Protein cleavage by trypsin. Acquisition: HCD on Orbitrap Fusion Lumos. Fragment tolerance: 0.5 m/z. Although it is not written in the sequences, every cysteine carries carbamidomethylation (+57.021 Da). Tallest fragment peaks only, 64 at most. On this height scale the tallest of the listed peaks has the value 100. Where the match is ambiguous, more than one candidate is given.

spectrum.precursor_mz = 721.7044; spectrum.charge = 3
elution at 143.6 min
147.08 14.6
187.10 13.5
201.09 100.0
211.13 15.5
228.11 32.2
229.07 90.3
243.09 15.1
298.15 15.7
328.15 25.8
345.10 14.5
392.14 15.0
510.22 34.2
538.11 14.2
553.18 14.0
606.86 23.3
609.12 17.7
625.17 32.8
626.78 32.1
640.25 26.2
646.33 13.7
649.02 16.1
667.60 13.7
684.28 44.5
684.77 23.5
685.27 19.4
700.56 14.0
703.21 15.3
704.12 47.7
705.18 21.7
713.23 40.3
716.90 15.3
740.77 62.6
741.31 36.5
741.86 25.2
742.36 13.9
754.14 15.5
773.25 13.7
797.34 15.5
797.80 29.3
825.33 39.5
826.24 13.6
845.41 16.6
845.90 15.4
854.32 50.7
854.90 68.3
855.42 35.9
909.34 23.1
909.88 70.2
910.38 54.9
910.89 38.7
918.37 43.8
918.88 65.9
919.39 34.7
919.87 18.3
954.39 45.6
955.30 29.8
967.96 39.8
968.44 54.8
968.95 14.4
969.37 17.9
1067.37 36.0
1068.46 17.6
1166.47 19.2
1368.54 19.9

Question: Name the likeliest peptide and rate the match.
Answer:
1. DLVQNLLDGKIEAEDFTSR: 99%

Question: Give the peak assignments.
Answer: 201.09 [a(2)] | 211.13 [b(2)-H2O] | 229.07 [b(2)] | 328.15 [b(3)] | 345.10 [y(3)-H2O] | 510.22 [y(4)] | 553.18 [b(5)-NH3] | 625.17 [y(5)] | 626.78 [y(11)^2] | 684.28 [y(12)^2] | 740.77 [y(13)^2] | 797.80 [y(14)^2] | 825.33 [y(7)] | 826.24 [y(7) iso1] | 845.41 [y(15)-H2O^2] | 854.90 [y(15)^2] | 918.88 [y(16)^2] | 954.39 [y(8)] | 955.30 [y(8) iso1] | 967.96 [y(17)^2] | 1067.37 [y(9)] | 1068.46 [y(9) iso1]

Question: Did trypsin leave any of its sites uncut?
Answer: Missed sites: 1, after K10.

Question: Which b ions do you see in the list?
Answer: b2 and b3.

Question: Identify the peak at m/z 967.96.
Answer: Ion: y(17)^2. m/z: 967.96. Corresponds to the last 17 residues (VQNLLDGKIEAEDFTSR), charge 2+.